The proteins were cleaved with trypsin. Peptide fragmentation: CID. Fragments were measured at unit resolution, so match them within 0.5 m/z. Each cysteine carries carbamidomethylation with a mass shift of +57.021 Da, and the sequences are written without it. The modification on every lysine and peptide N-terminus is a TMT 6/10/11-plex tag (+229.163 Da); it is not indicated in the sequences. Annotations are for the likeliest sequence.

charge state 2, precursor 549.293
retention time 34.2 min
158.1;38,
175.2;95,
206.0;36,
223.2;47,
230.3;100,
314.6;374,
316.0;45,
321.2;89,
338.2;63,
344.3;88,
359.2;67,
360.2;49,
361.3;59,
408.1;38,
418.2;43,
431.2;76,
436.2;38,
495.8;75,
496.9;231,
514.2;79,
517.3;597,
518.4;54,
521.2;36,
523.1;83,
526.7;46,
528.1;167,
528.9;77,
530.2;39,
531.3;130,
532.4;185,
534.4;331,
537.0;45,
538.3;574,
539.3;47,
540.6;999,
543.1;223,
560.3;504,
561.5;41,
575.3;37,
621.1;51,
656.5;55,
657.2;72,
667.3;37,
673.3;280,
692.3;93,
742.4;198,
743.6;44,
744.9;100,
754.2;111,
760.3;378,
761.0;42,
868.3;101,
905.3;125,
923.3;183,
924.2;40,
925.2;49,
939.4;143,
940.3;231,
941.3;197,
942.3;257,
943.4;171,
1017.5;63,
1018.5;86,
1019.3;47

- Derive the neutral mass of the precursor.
  The calculation (m/z − 1.00728) × 2 returns 1096.571 Da.

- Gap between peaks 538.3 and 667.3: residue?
  Difference 129.0, in line with glutamate (E) (residue mass 129.0).

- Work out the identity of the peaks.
  - 175.2: y1 +R
- 338.2: y2 +Y
- 538.3: y4 +LS
- 667.3: y5 +E
- 754.2: y6 +S
- 344.3: b1 +N
- 431.2: b2 +S
- 560.3: b3 +E
- 673.3: b4 +L
- 760.3: b5 +S
- 923.3: b6 +Y
- 158.1: y1-NH3
- 408.1: y3-NH3
- 521.2: y4-NH3
- 543.1: b3-NH3
- 742.4: b5-H2O
- 905.3: b6-H2O
- 316.0: a1
- 532.4: a3
- 540.6: precursor-H2O^2
- 539.3: y4+i
- 561.5: b3+i
- 743.6: b5-H2O+i
- 924.2: b6+i

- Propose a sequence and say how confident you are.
  NSELSYR
Assignment confidence: 0.99

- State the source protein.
  Small G protein signaling modulator 3 (Sgsm3, Q8VCZ6), residues 136 to 142.

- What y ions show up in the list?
  y1, y2, y4, y5 and y6.

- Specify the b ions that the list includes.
  b1, b2, b3, b4, b5 and b6.